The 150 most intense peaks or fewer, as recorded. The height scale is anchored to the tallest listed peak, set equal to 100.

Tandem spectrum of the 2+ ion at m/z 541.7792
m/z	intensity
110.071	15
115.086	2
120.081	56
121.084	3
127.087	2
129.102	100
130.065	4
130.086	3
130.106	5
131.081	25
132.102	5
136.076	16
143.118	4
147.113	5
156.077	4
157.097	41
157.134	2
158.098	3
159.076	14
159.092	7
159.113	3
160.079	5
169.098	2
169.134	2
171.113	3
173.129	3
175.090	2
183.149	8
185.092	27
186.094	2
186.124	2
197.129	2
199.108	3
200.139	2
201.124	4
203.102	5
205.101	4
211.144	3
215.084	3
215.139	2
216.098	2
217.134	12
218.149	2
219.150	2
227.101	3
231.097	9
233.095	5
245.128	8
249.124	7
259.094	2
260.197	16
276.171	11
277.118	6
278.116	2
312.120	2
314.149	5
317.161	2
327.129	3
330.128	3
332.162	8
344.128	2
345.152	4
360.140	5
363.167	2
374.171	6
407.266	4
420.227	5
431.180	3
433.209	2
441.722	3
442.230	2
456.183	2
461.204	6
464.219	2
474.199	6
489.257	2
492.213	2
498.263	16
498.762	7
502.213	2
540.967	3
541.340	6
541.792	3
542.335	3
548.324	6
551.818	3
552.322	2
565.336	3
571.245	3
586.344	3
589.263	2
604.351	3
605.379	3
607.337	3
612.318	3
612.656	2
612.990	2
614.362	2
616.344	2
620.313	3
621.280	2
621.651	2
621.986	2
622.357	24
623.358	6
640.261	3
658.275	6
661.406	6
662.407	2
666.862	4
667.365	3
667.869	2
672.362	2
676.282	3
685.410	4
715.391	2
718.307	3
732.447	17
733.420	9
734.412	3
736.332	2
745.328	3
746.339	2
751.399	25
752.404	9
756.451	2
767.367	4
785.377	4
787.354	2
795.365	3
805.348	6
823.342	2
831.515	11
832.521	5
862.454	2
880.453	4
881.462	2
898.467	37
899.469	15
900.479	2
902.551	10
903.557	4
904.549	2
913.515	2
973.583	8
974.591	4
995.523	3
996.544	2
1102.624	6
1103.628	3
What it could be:
- SPFEGGTFKL (99%)
Monoisotopic mass: 1081.5444 Da; Mass error: -0.5 ppm; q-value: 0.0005; Source protein: Ubiquitin-conjugating enzyme E2 N (UBE2N, P61088); Taxon: Homo sapiens; Neutral mass: 1081.544 Da; Order taken from the database: G6-T7
Ion assignments: 132.102 y1, 260.197 y2, 407.266 y3, 565.336 y5, 622.357 y6, 751.399 y7, 898.467 y8, 995.523 y9, 498.263 y9 2+, 185.092 b2, 332.162 b3, 461.204 b4, 604.351 y6-H2O, 880.453 y8-H2O, 489.257 y9-H2O 2+, 314.149 b3-H2O, 805.348 b8-H2O, 157.097 a2, 433.209 a4, 216.098 internal-GGT, 363.167 internal-GGTF, 374.171 internal-PFE, 589.263 internal-PFEGGT, 120.081 Imm-F, 121.084 Imm-F isotope, 186.094 b2 isotope, 498.762 y9 2+ isotope, 623.358 y6 isotope, 752.404 y7 isotope, 881.462 y8-H2O isotope, 899.469 y8 isotope, 900.479 y8 2nd isotope

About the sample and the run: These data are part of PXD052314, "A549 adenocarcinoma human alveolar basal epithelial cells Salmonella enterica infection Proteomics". Species listed for the study: Escherichia coli and Homo sapiens. A549 cells infected with Salmonella enterica; MAPP proteasome-peptide isolation, proteasome pull-down and whole-cell extract; trypsin digestion for shotgun; label-free LC-MS/MS on Orbitrap Exploris 480. Sample details: strain: A549; material: cells. The samples were not digested with a protease. Fragmentation was carried out by HCD, with Orbitrap Exploris 480 as the instrument.